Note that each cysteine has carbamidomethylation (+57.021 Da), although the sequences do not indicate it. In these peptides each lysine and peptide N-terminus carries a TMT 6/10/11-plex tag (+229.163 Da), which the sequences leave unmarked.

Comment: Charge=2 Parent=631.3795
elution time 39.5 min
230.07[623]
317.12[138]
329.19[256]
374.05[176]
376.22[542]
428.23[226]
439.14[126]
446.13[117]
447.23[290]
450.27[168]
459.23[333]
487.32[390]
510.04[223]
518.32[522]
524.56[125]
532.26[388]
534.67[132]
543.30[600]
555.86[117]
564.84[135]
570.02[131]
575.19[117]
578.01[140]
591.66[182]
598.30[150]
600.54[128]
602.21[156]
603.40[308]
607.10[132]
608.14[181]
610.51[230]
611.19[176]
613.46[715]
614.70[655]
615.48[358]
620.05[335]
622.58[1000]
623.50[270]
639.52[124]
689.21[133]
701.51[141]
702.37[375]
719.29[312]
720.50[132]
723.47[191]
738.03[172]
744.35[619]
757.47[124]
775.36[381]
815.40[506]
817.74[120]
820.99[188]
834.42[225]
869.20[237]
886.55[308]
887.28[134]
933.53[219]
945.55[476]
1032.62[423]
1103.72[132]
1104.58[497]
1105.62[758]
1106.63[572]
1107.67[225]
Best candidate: SGLQEAAK
Reliability: 99%
PTMs: only the fixed ones
Monoisotopic mass: 1260.7443 Da
Share of listed intensity explained: 31%
Cleavages seen: 6 of 7
Explained peaks: precursor-18^2 (622.58), b5 (744.35), y1 (376.22), y3 (518.32), b6 (815.40), y7 (945.55), b3 (487.32), y5 (775.36), a3 (459.23), b7 (886.55), y2 (447.23), b2 (374.05), b4-17 (598.30), b1 (317.12)

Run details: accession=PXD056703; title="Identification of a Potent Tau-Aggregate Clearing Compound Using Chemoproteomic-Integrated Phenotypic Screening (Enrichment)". Organism(s): Homo sapiens. Chemoproteomic target identification for a tau-aggregate clearing compound: SH-SY5Y cells were treated with photoaffinity/alkyne probe compounds with or without excess competitor compound, and probe-labelled proteins were enriched and quantified by TMT multiplexing. The study aims to find the protein targets (e.g. ER thioredoxin-domain proteins) that mediate tau aggregate clearance. Recorded for this sample: strain: SH-SY5Y; material: cell lysate; extract: streptavidin enrichment of probe-labelled proteins. The proteins were cleaved with trypsin. The instrument was Orbitrap Fusion Lumos, and the fragmentation method was CID. MS2 resolution: low (0.5 m/z tolerance).